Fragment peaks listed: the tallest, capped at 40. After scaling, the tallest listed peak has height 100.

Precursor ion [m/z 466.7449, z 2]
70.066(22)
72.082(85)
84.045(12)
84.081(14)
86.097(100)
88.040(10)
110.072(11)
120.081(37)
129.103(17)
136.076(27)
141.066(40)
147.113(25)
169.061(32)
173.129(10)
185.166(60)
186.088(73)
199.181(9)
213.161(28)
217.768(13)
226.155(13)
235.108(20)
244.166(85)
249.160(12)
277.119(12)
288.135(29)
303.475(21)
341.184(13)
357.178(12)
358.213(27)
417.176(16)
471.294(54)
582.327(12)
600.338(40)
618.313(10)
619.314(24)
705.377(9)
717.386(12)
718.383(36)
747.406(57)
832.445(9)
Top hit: ANFELNPK
Assignment confidence: 0.99
PTMs: none
Intensity explained: 57%
Backbone bonds with an ion: 6 of 7
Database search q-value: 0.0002
Source protein: Protein transport protein Sec31A (Sec31, A0A0B4LEZ1)
Position in protein: 454-461
Identified fragments:
70.066(22) = P immonium
72.082(85) = none
84.045(12) = E-18 immonium
84.081(14) = K-17 immonium
86.097(100) = L/I immonium
88.040(10) = none
110.072(11) = none
120.081(37) = F immonium
129.103(17) = y1-18
136.076(27) = none
141.066(40) = none
147.113(25) = y1
169.061(32) = b2-17
173.129(10) = none
185.166(60) = none
186.088(73) = b2
199.181(9) = none
213.161(28) = none
217.768(13) = none
226.155(13) = y2-18
235.108(20) = none
244.166(85) = y2
249.160(12) = none
277.119(12) = internal FE
288.135(29) = none
303.475(21) = none
341.184(13) = y3-17
357.178(12) = internal ELN
358.213(27) = y3
417.176(16) = none
471.294(54) = y4
582.327(12) = y5-18
600.338(40) = y5
618.313(10) = none
619.314(24) = none
705.377(9) = none
717.386(12) = none
718.383(36) = none
747.406(57) = y6
832.445(9) = none

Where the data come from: The sample material stems from Drosophila melanogaster. Experimental condition: material: cultured cells; medium: Schneider's Drosophila medium; time: 48 h. The peptides come from proteins digested with trypsin. Fragmentation: HCD; instrument: Q Exactive HF.